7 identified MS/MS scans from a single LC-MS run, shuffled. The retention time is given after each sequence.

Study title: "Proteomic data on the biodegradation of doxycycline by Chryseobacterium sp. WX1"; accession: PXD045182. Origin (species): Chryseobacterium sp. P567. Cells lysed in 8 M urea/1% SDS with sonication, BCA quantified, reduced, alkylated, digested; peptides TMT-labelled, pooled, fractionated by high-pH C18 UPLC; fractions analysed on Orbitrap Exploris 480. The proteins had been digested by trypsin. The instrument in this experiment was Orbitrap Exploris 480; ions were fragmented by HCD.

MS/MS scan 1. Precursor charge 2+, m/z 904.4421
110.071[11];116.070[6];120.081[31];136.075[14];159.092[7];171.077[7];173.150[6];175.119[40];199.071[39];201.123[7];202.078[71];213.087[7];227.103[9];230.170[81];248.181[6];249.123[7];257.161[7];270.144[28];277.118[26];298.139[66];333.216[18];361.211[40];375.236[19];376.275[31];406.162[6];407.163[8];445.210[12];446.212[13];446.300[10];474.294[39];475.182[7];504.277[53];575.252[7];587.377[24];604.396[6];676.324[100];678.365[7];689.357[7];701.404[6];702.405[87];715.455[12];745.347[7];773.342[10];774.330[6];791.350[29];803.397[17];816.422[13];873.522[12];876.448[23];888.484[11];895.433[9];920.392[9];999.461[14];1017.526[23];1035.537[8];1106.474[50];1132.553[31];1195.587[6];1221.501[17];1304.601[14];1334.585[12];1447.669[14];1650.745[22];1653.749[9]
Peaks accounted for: y6 676.324, b4 702.405, tag ion 230.170, y4 504.277, y9 1106.474, b1 361.211, y1 175.119, b2 474.294, b7 1132.553, y7 791.350, b3 587.377, b6 1017.526, y3 375.236, a1 333.216, y10 1221.501, b9 1304.601, y12 1447.669, y11 1334.585, b5 888.484, a2 446.300, y7-H2O 773.342, y8 920.392, parent-H2O++ 895.433, Imm-W 159.092, y2-NH3 257.161, internal TV 201.123, y7-NH3 774.330
Assignment: (tmt)-MLLDWEN(deam)GDETVR, 99%
RT: 37.9 min

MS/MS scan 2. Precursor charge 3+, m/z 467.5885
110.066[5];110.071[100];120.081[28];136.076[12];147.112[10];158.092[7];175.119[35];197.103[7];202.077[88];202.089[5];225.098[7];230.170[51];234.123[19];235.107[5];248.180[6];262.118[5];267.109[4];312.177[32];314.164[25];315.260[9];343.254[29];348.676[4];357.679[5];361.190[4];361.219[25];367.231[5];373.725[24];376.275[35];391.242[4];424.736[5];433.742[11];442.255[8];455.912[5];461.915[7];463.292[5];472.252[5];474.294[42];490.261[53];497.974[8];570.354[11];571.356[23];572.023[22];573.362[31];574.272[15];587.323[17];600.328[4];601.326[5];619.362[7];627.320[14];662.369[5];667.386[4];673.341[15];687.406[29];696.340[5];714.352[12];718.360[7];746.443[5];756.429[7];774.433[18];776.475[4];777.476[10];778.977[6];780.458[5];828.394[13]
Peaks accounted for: Imm-H 110.071, y4 490.261, tag ion 230.170, b2 474.294, y1 175.119, b3 573.362, b1 343.254, b4 687.406, y3 361.219, y5++ 314.164, b5 774.433, y5 627.320, y7 828.394, y6 714.352, a1 315.260, parent-NH3+++ 461.915, internal SH-CO 197.103, internal SH 225.098, b5-H2O 756.429, y1-NH3 158.092, y6++ 357.679, y4-H2O 472.252, a5 746.443, y6-H2O 696.340, internal HE 267.109, y6-H2O++ 348.676
Assignment: (tmt)-IMVNSHESVR, 99%
RT: 18.2 min

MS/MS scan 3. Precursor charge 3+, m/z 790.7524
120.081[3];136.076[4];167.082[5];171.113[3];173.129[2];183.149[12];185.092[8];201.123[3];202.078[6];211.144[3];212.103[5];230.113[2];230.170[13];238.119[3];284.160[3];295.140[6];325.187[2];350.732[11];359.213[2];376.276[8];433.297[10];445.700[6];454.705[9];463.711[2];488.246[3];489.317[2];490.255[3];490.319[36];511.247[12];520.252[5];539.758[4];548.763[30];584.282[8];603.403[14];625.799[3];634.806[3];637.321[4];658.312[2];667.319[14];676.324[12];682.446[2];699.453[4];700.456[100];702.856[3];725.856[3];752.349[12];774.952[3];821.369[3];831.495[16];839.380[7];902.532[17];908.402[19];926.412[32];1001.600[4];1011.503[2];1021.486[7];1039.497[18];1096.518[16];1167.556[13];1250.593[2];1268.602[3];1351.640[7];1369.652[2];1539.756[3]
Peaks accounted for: y5 700.456, y3 490.319, b6 926.412, b6-H2O 908.402, b7 1039.497, y7 902.532, y6 831.495, b8 1096.518, y4 603.403, b9 1167.556, tag ion 230.170, b4 752.349, internal PL-CO 183.149, y5++ 350.732, y2 433.297, y1 376.276, b5 839.380, b7-H2O 1021.486, b11-H2O 1351.640, internal GAT-H2O 212.103, b3 637.321, y8 1001.600, internal PL 211.144, b10 1268.602, b5-H2O 821.369, internal SI 201.123, b2 490.255, Imm-F 120.081, b13 1539.756, internal IG 171.113, b10-H2O 1250.593, a7 1011.503, internal SI-CO 173.129, internal PLGG 325.187, internal GAT 230.113, b11 1369.652, b1 359.213
Assignment: (tmt)-EMFDSSIGATTVAMPLGGK(tmt), 99%
RT: 39.7 min

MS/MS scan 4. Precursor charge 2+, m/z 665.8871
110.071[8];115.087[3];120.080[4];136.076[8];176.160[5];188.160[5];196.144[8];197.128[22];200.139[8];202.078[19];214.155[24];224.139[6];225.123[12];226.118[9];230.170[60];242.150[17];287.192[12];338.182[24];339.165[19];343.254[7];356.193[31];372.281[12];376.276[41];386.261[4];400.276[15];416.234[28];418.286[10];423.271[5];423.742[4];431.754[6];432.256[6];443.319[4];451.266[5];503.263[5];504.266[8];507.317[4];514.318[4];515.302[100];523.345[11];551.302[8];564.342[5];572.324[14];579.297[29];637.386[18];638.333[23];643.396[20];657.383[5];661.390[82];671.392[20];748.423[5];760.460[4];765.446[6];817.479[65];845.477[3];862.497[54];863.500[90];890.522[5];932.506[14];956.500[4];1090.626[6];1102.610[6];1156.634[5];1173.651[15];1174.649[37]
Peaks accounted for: tag ion 230.170, y5 862.497, y1 376.276, b3 356.193, a2 214.155, b3-H2O 338.182, b3-NH3 339.165, y3 637.386, b2 242.150, b2-NH3 225.123, y2 523.345, y5++ 13C 432.256, y4 765.446, y5++ 431.754, b2-H2O 224.139, b4-H2O 451.266, y4-NH3 748.423, Imm-F 120.080, y5-NH3 845.477
Assignment: QINIPQNFK(tmt), 99%
RT: 29.2 min

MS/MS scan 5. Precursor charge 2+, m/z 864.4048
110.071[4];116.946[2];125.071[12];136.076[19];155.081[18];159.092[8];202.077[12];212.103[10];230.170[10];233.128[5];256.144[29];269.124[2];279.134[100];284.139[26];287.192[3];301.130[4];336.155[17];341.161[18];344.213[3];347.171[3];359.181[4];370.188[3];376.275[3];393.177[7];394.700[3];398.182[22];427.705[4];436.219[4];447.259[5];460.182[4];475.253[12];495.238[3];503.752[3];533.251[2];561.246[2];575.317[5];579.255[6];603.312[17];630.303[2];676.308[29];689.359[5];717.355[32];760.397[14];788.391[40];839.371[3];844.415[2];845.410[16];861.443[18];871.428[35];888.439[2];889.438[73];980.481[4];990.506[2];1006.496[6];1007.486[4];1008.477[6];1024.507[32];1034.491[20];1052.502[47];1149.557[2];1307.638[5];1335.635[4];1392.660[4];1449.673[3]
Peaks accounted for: y2 279.134, b7 889.438, b8 1052.502, b6 788.391, b7-H2O 871.428, b5 717.355, a8 1024.507, y6 676.308, internal PW-CO 256.144, internal PW 284.139, internal PWGG 398.182, b8-H2O 1034.491, Imm-Y 136.076, internal GP 155.081, internal PWG 341.161, a7 861.443, y3 336.155, b4 603.312, a6 760.397, b3 475.253, tag ion 230.170, internal GGP 212.103, Imm-W 159.092, y4 393.177, y5 579.255, a3 447.259, a10 1307.638, a5 689.359, a4 575.317, b11 1392.660, internal WGG 301.130, b10 1335.635, y7 839.371, b12 1449.673, b1 287.192, b2 344.213, internal PWGGP 495.238, b9 1149.557
Assignment: (tmt)-GGMQNATYPWGGPY, 99%
RT: 36.3 min

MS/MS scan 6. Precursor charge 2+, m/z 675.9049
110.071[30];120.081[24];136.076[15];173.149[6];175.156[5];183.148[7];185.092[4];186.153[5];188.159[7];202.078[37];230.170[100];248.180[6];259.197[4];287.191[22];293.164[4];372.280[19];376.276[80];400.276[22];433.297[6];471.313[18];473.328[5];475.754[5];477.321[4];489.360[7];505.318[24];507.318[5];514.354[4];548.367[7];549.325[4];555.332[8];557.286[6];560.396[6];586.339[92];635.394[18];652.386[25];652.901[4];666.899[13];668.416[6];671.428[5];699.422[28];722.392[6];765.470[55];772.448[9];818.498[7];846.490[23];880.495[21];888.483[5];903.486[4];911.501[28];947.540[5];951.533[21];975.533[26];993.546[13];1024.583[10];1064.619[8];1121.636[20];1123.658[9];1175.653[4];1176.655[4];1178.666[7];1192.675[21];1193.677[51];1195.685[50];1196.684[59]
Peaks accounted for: tag ion 230.170, b4 586.339, y1 376.276, y4 765.470, b5 699.422, b7 975.533, y3 652.386, y2 505.318, Imm-F 120.081, b6 846.490, b2 400.276, b1 287.191, y5 880.495, y6 951.533, a2 372.280, b3 471.313, parent-H2O++ 666.899, y7 1064.619, a6 818.498, a7 947.540, a5 671.428, a1 259.197
Assignment: (tmt)-GLADLFEK(tmt), 99%
RT: 39.8 min

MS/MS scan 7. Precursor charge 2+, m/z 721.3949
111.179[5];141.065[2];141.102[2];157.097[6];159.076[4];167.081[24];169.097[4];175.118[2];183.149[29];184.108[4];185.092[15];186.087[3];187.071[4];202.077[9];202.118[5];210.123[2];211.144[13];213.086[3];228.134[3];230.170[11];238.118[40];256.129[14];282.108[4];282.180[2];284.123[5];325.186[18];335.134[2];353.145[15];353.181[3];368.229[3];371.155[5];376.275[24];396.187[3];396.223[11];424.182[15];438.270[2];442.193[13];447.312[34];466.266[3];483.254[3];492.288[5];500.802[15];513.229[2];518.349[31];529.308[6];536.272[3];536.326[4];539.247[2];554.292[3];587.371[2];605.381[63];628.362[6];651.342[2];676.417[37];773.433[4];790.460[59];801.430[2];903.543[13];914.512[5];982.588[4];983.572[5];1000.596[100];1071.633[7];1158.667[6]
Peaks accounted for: y8 1000.596, y4 605.381, y6 790.460, y5 676.417, y2 447.312, y3 518.349, internal PI-CO 183.149, internal PS-H2O 167.081, y1 376.275, internal PIN 325.186, y8++ 500.802, internal PS 185.092, b5-H2O 424.182, b4-H2O 353.145, a3 256.129, b5 442.193, y7 903.543, internal PI 211.144, internal APIN 396.223, tag ion 230.170, y9 1071.633, y11++ 628.362, y10 1158.667, internal PS-CO 157.097, y8-NH3++ 492.288, b3 284.123, b4 371.155, y8-NH3 983.572, y9++ 536.326, y6-NH3 773.433, b2 187.071, a2 159.076, y8-H2O 982.588, internal AP 169.097, internal PINAS 483.254, internal PSAP 353.181, internal PINASA 554.292, internal PSAPI 466.266, internal NA 186.087, internal IN 228.134, internal DP 213.086, b6 539.247, internal AP-CO 141.102, y4-H2O 587.371, internal API 282.180
Assignment: ADPSAPINASAAK(tmt), 99%
RT: 18.5 min